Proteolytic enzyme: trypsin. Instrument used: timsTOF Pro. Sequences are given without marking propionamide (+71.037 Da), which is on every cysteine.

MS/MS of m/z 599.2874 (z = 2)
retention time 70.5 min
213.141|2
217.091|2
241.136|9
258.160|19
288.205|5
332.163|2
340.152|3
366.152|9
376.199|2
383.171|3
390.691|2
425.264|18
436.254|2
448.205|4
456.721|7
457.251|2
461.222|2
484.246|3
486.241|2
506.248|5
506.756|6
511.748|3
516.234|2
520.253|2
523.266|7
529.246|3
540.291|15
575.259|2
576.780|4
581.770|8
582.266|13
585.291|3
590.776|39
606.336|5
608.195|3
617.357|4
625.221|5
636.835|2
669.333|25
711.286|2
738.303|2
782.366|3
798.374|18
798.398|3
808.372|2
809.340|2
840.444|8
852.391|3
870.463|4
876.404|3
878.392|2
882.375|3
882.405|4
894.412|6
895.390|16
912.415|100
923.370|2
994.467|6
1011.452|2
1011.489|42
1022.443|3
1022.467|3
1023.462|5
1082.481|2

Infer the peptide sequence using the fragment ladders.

The precursor has m/z 599.2874 and charge 2+, which gives a neutral mass of 1196.560 Da.

With water plus a proton (19.018) as the starting point, the y ladder from the C-terminus reads:
y2 288.205: +269.187 = a gap that could be L/I + R
y3 425.264: +137.059 = H
y4 540.291: +115.027 = D
y5 669.333: +129.042 = E
y6 798.374: +129.041 = E
y7 912.415: +114.041 = N
y8 1011.489: +99.074 = V
Remaining mass between the last y ion and MH+: 186.08 = W

Starting from a proton (1.007), the b series reads from the N-terminus:
b 529.246: +528.239 = a gap that this step does not resolve
b 1023.462: +494.216 = a gap that this step does not resolve
The whole peptide (MH+ - H2O) lies 156.09 above the last b ion, matching R

Given the precursor mass, the b ion at 1023.462 and the y ion at 288.205 break bonds that are 113.09 apart: L/I

Match: WVNEEDHLR, calculated mass 1196.557 Da. The mass differences alone cannot distinguish L from I.

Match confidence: 99%
Peak identities: [(258.160, "a2"), (288.205, "y2"), (383.171, "b3-NH3"), (390.691, "y6-H2O 2+"), (425.264, "y3"), (448.205, "y7-NH3 2+"), (456.721, "y7 2+"), (506.248, "y8 2+"), (523.266, "y4-NH3"), (529.246, "b4"), (540.291, "y4"), (590.776, "precursor-NH3 2+"), (669.333, "y5"), (798.374, "y6"), (894.412, "y7-H2O"), (895.390, "y7-NH3"), (912.415, "y7"), (994.467, "y8-NH3"), (1011.489, "y8"), (1023.462, "b8")]